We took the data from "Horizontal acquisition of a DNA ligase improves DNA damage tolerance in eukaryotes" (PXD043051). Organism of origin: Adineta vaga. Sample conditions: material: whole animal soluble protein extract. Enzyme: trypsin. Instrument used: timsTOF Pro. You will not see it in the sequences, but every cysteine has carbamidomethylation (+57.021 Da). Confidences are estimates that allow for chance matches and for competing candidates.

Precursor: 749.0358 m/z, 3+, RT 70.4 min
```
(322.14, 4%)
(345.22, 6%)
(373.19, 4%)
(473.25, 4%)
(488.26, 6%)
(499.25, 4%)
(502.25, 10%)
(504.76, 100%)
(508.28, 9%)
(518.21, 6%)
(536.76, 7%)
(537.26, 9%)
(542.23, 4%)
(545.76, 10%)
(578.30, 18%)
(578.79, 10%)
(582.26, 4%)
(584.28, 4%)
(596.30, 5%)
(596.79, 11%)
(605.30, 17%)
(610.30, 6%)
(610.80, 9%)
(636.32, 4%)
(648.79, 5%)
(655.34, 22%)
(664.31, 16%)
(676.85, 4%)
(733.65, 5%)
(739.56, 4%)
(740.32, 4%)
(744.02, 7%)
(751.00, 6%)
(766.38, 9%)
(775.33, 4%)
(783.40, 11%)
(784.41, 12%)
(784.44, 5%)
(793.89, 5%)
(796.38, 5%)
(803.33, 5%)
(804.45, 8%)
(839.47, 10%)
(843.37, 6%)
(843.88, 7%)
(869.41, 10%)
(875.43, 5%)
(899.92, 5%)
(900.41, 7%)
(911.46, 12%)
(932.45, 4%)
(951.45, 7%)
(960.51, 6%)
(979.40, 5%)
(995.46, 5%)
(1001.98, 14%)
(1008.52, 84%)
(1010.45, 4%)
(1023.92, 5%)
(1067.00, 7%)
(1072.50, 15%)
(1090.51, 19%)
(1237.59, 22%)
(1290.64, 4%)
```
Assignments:
504.76	y8++
1008.52	y8
1237.59	b11
655.34	y5
1090.51	b10
578.30	y9++
664.31	internal PQQFY
1072.50	b10-H2O
1001.98	y17++
911.46	y7
783.40	y6
545.76	b10++
869.41	b15++
502.25	b9++
537.26	b10-NH3++
766.38	y6-NH3
508.28	y4
536.76	b10-H2O++
345.22	y3
610.30	b11-H2O++
875.43	b7
932.45	b8
676.85	y12-H2O++
373.19	internal FPQ
Proposed peptide: LEDFRVDGASFPQQFYPTK - 99%
Error: +0.2 ppm
Share of listed intensity explained: 64%
Bonds covered: 11 of 18
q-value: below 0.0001
Observed mass: 2244.086 Da